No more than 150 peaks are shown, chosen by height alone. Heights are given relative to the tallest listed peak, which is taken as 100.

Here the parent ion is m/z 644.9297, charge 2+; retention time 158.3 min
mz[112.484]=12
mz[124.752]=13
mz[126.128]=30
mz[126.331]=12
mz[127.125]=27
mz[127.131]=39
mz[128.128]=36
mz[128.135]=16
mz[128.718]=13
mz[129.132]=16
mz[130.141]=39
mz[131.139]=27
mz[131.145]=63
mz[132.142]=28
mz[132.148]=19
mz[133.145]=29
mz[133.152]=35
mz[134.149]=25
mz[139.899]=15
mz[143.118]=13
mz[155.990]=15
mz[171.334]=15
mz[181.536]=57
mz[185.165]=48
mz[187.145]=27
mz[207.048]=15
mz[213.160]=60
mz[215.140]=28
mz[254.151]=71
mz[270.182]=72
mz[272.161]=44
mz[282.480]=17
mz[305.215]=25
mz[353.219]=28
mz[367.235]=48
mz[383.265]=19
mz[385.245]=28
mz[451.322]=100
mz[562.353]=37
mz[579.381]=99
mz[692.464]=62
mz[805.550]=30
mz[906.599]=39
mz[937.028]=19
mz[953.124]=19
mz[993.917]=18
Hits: {"VLGLTLLQK[+304.2071]": "99%"}
Modifications: a TMTpro tag on K9 | Elemental formula: C54[13C]7H110N12[15N]2O15 | Intensity explained: 79% | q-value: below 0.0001 | Organism: Mus musculus | Observed mass: 1287.845 Da
Peaks accounted for:
451.32 → y1
579.38 → y2
692.46 → y3
805.55 → y4
906.60 → y5
213.16 → b2
270.18 → b3
383.27 → b4
562.35 → y2-NH3
185.17 → a2
187.15 → internal LT-CO
215.14 → internal LT
254.15 → internal GLT-H2O
272.16 → internal GLT
385.25 → internal LGLT
305.22 → whole tag
126.13 → reporter ion
127.13 → reporter ion
127.13 → reporter ion
128.13 → reporter ion
128.14 → reporter ion
129.13 → reporter ion
130.14 → reporter ion
131.14 → reporter ion
131.15 → reporter ion
132.14 → reporter ion
132.15 → reporter ion
133.15 → reporter ion
133.15 → reporter ion
134.15 → reporter ion

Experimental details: The sample under study is from Mus musculus. Digestion: trypsin. Data acquired on Orbitrap Fusion.